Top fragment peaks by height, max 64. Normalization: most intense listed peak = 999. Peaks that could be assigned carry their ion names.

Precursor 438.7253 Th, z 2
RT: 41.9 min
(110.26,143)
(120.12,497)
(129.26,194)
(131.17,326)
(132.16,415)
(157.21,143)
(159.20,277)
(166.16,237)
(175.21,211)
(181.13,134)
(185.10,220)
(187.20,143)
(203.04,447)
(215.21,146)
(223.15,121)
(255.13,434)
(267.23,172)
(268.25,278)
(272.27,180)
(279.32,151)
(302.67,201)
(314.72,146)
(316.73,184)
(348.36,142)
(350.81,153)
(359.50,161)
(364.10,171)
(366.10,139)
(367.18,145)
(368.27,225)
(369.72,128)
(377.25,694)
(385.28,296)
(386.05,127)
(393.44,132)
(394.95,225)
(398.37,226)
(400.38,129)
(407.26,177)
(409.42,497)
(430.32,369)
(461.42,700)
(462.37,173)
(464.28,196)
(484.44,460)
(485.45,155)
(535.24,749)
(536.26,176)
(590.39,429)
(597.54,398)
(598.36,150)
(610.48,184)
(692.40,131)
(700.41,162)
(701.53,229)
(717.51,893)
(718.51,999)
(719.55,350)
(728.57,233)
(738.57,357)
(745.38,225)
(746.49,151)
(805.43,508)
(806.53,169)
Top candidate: unassigned

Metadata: The biological material was derived from Homo sapiens. enzyme=trypsin. The spectra come from Orbitrap Fusion, and fragmentation was by HCD. Fragments were measured at unit resolution, so match them within 0.5 m/z.